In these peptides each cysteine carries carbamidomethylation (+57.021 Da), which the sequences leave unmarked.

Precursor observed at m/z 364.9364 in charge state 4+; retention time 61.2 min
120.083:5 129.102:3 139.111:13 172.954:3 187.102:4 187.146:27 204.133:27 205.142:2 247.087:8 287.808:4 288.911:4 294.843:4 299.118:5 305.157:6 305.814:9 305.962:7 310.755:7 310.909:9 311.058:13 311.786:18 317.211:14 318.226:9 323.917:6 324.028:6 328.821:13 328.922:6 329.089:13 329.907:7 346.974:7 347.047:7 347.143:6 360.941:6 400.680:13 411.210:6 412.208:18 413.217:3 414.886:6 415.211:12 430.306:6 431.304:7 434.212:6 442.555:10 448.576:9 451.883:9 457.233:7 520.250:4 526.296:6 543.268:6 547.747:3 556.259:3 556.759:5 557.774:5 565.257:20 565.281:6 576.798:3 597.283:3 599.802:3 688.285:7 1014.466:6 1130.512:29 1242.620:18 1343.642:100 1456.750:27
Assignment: unknown
Measured neutral mass: 1455.716 Da

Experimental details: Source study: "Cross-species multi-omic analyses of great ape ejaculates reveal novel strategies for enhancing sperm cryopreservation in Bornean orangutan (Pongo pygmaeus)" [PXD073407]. Species in the dataset: Pan troglodytes and Pongo pygmaeus. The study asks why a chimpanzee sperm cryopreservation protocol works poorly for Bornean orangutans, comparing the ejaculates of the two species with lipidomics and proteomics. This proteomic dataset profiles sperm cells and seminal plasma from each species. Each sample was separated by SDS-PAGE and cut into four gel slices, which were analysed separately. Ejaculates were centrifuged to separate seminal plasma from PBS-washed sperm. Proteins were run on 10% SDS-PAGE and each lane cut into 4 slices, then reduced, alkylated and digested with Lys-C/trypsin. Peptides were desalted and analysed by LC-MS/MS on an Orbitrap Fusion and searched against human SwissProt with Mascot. Sample details: material: sperm cells. The proteins underwent trypsin digestion. The peptides were measured on Orbitrap Fusion.